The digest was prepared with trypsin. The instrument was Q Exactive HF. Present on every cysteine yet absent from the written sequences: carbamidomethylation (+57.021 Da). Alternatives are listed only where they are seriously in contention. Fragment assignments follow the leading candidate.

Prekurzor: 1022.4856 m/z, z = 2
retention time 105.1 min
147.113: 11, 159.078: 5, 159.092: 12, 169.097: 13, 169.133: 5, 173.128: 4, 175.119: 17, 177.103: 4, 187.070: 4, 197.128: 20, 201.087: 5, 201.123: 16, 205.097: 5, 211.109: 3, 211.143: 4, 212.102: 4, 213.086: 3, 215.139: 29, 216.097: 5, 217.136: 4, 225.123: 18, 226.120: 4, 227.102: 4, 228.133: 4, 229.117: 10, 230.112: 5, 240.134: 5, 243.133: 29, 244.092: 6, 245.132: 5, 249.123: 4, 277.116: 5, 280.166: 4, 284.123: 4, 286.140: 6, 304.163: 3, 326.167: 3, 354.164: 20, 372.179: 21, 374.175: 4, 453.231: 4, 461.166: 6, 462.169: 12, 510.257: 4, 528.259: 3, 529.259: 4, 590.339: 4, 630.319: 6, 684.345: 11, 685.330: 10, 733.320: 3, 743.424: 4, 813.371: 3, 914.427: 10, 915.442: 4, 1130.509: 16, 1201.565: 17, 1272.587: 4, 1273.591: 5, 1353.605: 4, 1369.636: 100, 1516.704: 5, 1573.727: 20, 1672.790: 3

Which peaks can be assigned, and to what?
175.119 = y1, 684.345 = y5, 914.427 = y7, 1130.509 = y9, 1272.587 = y11, 1369.636 = y12, 685.330 = y12(2+), 1516.704 = y13, 1573.727 = y14, 1672.790 = y15, 243.133 = b2, 372.179 = b3, 528.259 = b5, 225.123 = b2-18, 354.164 = b3-18, 453.231 = b4-18, 510.257 = b5-18, 215.139 = a2, 159.078 = int(AS), 169.097 = int(PA), 177.103 = int(GF-28), 201.123 = int(EV-28), 205.097 = int(GF), 211.109 = int(EV-18), 212.102 = int(AAS-18), 229.117 = int(EV), 230.112 = int(AAS), 240.134 = int(PAA), 249.123 = int(FT), 277.116 = int(EF), 286.140 = int(EVG), 304.163 = int(VGF), 1273.591 = y11 13C

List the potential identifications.
EIEVGFPAASETEFNFTR
Match confidence: very high, 99%